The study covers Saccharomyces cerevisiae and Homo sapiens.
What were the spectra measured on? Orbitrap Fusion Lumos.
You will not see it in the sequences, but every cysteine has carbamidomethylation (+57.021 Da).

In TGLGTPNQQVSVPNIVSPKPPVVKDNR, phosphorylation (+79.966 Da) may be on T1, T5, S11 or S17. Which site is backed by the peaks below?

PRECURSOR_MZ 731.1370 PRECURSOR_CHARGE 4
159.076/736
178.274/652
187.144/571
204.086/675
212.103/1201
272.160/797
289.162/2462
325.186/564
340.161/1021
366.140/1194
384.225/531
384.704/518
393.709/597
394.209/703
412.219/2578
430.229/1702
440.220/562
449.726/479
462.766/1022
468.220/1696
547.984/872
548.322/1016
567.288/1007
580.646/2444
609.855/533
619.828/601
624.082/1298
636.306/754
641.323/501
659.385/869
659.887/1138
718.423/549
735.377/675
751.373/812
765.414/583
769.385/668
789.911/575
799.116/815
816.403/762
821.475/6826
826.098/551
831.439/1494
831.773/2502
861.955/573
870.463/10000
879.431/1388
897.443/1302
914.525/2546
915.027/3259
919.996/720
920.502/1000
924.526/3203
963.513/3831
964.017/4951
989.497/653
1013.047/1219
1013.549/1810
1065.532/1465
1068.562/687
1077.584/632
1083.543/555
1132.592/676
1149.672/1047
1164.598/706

site: S17 | peptide: TGLGTPNQQVSVPNIVS[+79.9663]PKPPVVKDNR. y15+++ at 580.646, y15++ at 870.463 and y16++ at 919.996 can be explained by S17 but not by S11. y15+++ at 580.646, y15++ at 870.463 and y17++ at 963.513 can be matched with the modification on S17, but not with it on T5. The observation of y15+++ at 580.646, y15++ at 870.463 and y17++ at 963.513 is consistent with S17 and inconsistent with T1.

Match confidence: high, 99%
Fragment assignments:
159.076	b2
212.103	int. PN
272.160	b3
289.162	y2
325.186	int. PNI
340.161	int. PNQ
412.219	b5-H2O
430.229	b5
462.766	y8++
468.220	int. PNQQ
567.288	int. PNQQV
580.646	y15+++
609.855	y11-H3PO4++
641.323	b7
659.385	y12-H3PO4++
659.887	y12-H3PO4++ M+1
751.373	b8-H2O
769.385	b8
821.475	y15-H3PO4++
831.439	y22+++
831.773	y22+++ M+1
861.955	y15-NH3++
870.463	y15++
879.431	b9-H2O
897.443	b9
914.525	y17-H3PO4++
915.027	y17-H3PO4++ M+1
919.996	y16++
920.502	y16++ M+1
924.526	y8
963.513	y17++
964.017	y17++ M+1
1013.047	y18++
1013.549	y18++ M+1
1065.532	b11-H2O
1068.562	y19-NH3++
1083.543	b11
1132.592	y20-NH3++
1149.672	y10
1164.598	b12-H2O